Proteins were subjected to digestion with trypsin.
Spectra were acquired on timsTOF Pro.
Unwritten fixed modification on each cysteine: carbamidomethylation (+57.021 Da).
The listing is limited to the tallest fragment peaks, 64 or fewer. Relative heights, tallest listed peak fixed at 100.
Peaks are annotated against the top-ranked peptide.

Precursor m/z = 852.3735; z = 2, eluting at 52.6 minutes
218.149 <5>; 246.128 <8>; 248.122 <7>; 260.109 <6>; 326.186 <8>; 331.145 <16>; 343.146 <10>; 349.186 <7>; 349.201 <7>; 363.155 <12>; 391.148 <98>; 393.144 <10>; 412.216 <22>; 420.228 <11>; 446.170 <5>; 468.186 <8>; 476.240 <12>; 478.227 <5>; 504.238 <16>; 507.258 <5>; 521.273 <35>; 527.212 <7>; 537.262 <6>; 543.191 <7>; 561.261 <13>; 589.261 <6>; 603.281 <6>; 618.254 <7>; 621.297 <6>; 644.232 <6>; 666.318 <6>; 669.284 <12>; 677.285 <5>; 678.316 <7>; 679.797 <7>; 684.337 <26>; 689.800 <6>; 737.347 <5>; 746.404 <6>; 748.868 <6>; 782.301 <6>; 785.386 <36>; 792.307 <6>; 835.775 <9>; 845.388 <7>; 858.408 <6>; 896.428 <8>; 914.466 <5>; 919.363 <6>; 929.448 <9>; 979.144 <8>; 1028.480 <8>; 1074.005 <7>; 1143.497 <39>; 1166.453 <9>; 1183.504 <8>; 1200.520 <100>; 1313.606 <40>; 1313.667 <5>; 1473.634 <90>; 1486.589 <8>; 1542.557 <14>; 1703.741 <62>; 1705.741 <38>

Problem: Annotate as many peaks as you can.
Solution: {"y2": 218.149, "int. CIG": 331.145, "y3": 349.186, "a3": 363.155, "b3": 391.148, "y4": 420.228, "int. CIGD": 446.170, "b4": 504.238, "y5": 521.273, "b5": 561.261, "y6-H2O": 666.318, "y6": 684.337, "y7": 785.386, "y8-NH3": 896.428, "b8": 919.363, "y9": 1028.480, "y10": 1143.497, "b10-NH3": 1166.453, "y11-NH3": 1183.504, "y11": 1200.520, "y12": 1313.606, "y13": 1473.634, "b13": 1486.589, "precursor": 1703.741}

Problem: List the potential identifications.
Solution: MVCIGDDQTYTAMAK - 99%

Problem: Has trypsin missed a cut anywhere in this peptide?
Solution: No, none.

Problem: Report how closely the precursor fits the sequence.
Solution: A theoretical m/z of 852.3755 puts the error at -2.4 ppm.

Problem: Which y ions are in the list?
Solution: y2, y3, y4, y5, y6, y7, y9, y10, y11, y12 and y13.